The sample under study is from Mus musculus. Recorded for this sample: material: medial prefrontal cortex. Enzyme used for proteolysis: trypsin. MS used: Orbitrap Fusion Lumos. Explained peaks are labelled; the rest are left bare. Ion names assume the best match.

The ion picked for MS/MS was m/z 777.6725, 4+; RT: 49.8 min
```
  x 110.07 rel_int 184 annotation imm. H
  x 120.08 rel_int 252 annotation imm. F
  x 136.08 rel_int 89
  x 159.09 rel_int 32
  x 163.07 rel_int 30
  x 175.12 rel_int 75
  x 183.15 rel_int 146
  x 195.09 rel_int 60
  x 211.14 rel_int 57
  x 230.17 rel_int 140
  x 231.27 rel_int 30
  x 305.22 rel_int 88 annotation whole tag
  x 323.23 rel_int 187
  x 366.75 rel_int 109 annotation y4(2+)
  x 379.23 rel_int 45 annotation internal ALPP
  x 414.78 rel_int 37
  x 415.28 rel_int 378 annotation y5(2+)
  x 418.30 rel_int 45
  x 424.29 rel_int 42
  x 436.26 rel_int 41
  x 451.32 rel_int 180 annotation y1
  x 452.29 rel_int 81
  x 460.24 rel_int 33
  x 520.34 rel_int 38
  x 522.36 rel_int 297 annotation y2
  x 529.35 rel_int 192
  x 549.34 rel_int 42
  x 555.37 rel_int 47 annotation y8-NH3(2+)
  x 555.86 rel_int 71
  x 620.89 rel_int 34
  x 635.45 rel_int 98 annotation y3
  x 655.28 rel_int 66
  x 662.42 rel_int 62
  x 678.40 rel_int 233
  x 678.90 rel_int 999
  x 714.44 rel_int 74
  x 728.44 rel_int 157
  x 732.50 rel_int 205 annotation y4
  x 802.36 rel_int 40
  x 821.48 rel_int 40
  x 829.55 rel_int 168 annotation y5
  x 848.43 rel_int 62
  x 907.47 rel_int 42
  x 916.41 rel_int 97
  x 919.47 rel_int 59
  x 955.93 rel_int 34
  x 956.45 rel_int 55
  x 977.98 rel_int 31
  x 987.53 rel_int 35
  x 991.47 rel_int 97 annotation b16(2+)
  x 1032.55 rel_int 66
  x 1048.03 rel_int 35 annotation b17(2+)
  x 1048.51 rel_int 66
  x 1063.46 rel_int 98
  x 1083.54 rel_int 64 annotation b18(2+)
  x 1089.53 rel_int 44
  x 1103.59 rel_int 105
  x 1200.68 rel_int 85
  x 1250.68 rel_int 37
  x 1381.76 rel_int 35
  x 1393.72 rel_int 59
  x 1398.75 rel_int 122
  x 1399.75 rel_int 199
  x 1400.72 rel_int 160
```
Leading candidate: [TMTpro]-HGPDTFFNFPGC[Carbamidomethyl]SAAAIALPPIAK[TMTpro]
Posterior probability: 0.90
Matched intensity: 33% | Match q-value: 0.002 | Observed mass: 3106.661 Da | Order taken from the database: H1-A16